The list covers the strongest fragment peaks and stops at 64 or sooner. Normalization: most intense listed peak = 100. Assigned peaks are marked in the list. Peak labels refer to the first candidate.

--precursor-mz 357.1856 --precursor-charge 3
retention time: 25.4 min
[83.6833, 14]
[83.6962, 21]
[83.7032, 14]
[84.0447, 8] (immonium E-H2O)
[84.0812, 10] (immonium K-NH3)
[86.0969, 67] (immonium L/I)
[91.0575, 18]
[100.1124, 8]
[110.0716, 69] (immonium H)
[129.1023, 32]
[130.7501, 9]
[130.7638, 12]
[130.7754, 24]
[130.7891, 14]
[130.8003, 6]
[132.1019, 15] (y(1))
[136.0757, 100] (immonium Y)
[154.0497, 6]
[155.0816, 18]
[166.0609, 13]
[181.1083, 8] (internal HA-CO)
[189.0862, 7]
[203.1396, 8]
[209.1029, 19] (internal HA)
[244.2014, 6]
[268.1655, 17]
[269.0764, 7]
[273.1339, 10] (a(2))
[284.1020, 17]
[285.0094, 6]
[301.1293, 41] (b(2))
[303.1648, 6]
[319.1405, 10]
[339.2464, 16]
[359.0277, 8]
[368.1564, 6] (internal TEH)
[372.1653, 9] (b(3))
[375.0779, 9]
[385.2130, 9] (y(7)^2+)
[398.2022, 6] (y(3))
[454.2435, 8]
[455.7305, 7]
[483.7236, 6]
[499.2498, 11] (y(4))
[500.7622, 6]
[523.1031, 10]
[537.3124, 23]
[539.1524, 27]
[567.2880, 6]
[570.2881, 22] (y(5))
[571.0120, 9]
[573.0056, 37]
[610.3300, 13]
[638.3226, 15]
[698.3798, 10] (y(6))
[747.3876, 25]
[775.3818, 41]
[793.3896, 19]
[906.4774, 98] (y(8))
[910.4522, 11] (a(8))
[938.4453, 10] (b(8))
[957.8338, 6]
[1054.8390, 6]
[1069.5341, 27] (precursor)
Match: YHAKATEHL
P(correct): 0.99
Not ruled out: none
PTMs: none; Elemental formula: C48H72N14O14; Theoretical neutral mass: 1068.5352 Da; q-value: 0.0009; Source protein: Apolipoprotein A-I (APOA1, P02647); Protein positions: 216-224; Organism: Homo sapiens; Measured neutral mass: 1068.535 Da; Residues the ladder does not order: E7-H8

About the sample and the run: The specimen is from Homo sapiens. Recorded for this sample: material: lung tumor tissue; clinical group: non-small cell lung carcinoma; extract: MHC class I immunoprecipitation (W6/32), eluted peptides. The samples were not digested with a protease. Run on orbitrap.